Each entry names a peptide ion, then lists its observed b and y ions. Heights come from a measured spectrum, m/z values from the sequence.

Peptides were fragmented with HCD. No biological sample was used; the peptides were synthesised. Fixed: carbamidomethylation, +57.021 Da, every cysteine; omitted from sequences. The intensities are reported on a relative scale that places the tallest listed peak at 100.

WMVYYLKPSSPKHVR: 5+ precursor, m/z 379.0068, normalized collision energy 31
175.12 19 y1
206.13 8 y3 2+
212.80 1 y5 3+
270.17 1 y4 2+
274.19 9 y2
303.18 5 y8 3+
318.13 27 b2
318.70 17 y5 2+
345.87 3 y9 3+
362.22 14 y6 2+
383.57 2 y10 3+
405.73 8 y7 2+
411.25 29 y3
417.20 10 b3
437.92 12 y11 3+
454.26 100 y8 2+
492.28 6 y12 3+
518.31 27 y9 2+
539.34 8 y4
574.85 5 y10 2+
580.26 1 b4
636.39 19 y5
656.38 3 y11 2+
723.43 11 y6
737.91 1 y12 2+
810.46 18 y7
907.51 24 y8
1035.61 1 y9

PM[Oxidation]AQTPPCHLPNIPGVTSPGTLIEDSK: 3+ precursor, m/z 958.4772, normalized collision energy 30
147.11 8 y1
234.14 19 y2
245.10 42 b2
316.13 17 b3
349.17 8 y3
444.19 17 b4
478.21 12 y4
480.26 3 y9 2+
518.72 39 b9 2+
545.24 25 b5
575.26 26 b10 2+
591.30 9 y5
642.29 4 b6
680.81 32 b12 2+
700.87 30 y14 2+
704.38 8 y6
737.35 27 b13 2+
757.41 6 y15 2+
805.43 6 y7
814.39 7 b15 2+
862.45 8 y8
899.38 8 b8
919.50 4 y18 2+
959.50 100 y9
1036.43 9 b9
1046.54 14 y10
1085.52 9 b21 2+
1147.58 27 y11
1149.52 25 b10
1165.10 20 y22 2+
1215.62 6 y23 2+
1246.65 7 y12
1303.67 9 y13
1315.17 5 y25 2+
1388.69 5 y26 2+
1400.73 85 y14
1473.70 11 b13
1724.91 13 y17

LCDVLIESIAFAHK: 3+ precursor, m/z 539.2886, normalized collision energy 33
147.11 11 y1
274.12 22 b2
284.17 40 y2
287.16 5 y5 2+
343.70 5 y6 2+
355.21 24 y3
387.22 7 y7 2+
389.15 29 b3
451.74 5 y8 2+
488.22 60 b4
502.28 34 y4
508.28 5 y9 2+
564.82 9 y10 2+
573.31 100 y5
601.30 55 b5
614.36 3 y11 2+
671.87 7 y12 2+
686.40 27 y6
714.39 18 b6
751.89 7 y13 2+
773.43 60 y7
843.43 5 b7
902.47 66 y8
930.46 3 b8
1015.56 30 y9
1128.64 15 y10
1227.71 3 y11